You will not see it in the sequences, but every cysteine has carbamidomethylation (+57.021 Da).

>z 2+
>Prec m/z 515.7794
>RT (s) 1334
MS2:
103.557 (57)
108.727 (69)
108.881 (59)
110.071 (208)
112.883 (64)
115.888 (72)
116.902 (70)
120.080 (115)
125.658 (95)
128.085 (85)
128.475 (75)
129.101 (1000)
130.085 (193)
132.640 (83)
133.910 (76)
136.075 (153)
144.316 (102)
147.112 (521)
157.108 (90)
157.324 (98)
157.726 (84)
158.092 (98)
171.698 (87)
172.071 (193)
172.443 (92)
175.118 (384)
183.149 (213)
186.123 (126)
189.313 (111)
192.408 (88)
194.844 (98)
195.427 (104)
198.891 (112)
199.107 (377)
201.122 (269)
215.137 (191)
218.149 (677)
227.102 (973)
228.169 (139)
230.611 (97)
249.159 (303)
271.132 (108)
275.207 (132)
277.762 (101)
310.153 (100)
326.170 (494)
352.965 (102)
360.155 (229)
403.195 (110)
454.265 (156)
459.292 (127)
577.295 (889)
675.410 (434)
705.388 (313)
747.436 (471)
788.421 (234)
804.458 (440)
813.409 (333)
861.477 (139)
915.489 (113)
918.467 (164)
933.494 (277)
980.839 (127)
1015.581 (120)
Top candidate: PEVKPFDAK (0.99)
Calculated mass: 1029.5495 Da | Intensity explained: 54% | From protein: Valine--tRNA ligase (valS, A5FHM0) | Observed mass: 1029.544 Da | Order taken from the database: P5-D7
Peak assignments: immonium F 120.080; y1-H2O 129.101; y1-NH3 130.085; y1 147.112; a2 199.107; y2-NH3 201.122; y2 218.149; b2 227.102; int. VK 228.169; b3 326.170; int. PFD 360.155; b4 454.265; y5 577.295; y6 705.388; y7 804.458; b7 813.409; y8-H2O 915.489; y8 933.494

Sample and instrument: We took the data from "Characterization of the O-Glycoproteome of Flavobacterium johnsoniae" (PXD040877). Organism of origin: Flavobacterium johnsoniae UW101. Experimental condition: strain: UW101; material: soluble fraction; extract: SDS-PAGE gel bands, trypsin digest. The digest was prepared with trypsin. The instrument in this experiment was Orbitrap Fusion Lumos.